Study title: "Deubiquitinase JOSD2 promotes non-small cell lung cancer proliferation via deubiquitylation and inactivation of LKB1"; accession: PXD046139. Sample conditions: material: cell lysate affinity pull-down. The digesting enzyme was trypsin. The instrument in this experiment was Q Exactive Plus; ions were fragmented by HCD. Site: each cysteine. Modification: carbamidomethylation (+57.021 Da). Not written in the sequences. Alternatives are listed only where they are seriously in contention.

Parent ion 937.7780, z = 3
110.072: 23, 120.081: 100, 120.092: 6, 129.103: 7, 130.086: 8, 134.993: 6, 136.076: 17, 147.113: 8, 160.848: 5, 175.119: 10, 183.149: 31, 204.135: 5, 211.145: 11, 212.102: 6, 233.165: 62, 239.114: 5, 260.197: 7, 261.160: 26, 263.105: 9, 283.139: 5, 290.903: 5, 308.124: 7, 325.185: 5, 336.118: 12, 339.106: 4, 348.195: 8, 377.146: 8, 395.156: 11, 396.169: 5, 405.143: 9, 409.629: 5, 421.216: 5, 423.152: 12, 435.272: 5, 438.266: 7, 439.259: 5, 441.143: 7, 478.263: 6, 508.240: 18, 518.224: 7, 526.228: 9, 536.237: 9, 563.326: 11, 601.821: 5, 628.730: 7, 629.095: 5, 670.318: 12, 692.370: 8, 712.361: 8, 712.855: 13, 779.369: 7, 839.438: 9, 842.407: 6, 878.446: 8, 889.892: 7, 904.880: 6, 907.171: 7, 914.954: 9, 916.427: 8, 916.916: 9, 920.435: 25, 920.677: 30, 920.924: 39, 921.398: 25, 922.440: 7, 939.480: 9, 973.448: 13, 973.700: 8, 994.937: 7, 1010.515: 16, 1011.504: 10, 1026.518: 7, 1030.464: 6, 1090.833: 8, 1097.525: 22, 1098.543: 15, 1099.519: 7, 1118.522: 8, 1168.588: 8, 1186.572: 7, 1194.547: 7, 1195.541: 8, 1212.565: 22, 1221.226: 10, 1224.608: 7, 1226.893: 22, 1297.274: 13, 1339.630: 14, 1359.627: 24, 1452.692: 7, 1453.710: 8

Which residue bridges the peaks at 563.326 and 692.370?
The spacing of 129.044 matches glutamate (E), whose residue mass is 129.043.

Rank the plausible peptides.
1. FN[Deamidated]LDLTHPVEDGIFDSGNFEQFLR	98%

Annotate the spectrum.
110.072: imm H
120.081: imm F
175.119: y1+
263.105: b2+
348.195: a3+
435.272: y3+
563.326: y4+
670.318: b12++
692.370: y5+
839.438: y6+
842.407: b7+
920.924: b17-H2O++
921.398: b17-NH3++
922.440: b8-NH3+
1010.515: y8+
1097.525: y9+
1194.547: y10-H2O+
1195.541: y10-NH3+
1212.565: y10+
1339.630: b12+
1359.627: y11+
1452.692: b13+